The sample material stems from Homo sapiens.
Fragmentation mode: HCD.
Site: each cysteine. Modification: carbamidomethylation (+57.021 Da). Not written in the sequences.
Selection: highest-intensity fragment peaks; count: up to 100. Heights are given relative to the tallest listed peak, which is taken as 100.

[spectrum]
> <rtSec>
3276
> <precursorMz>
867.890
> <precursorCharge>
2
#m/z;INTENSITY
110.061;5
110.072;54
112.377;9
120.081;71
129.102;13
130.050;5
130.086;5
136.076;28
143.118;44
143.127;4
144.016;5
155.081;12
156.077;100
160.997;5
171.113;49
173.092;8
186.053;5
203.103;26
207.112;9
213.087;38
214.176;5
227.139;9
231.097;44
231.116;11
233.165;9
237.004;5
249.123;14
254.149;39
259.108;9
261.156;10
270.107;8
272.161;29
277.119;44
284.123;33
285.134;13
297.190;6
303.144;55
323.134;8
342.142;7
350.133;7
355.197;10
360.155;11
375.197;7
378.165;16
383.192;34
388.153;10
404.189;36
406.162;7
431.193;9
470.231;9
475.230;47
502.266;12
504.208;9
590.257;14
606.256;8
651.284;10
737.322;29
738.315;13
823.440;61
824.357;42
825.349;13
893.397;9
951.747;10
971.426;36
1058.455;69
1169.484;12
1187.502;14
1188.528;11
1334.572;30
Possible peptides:
1. VATEFESFSFDATFH - strong
Mods: none; Molecular formula: C81H107N17O26; Calculated monoisotopic mass: 1733.7573 Da; Explained intensity: 73%; Bonds covered: 13 of 14; Protein: Caspase-3 (CASP3, P42574); Position in protein: 243-257; Residues whose order the peaks leave open: V1-A2
What each peak is:
156.077  y1
303.144  y2
404.189  y3
475.230  y4
590.257  y5
737.322  y6
824.357  y7
971.426  y8
1058.455  y9
1187.502  y10
1334.572  y11
171.113  b2
272.161  b3
285.134  y2-H2O
1169.484  y10-H2O
254.149  b3-H2O
383.192  b4-H2O
893.397  b8-H2O
143.118  a2
155.081  int AT-H2O
173.092  int AT
203.103  int TE-CO
213.087  int TE-H2O
231.097  int TE
249.123  int TF
259.108  int EF-H2O
277.119  int EF
350.133  int SFD
360.155  int TEF-H2O
378.165  int TEF
388.153  int EFE-H2O
406.162  int EFE
110.072  imm. H
120.081  imm. F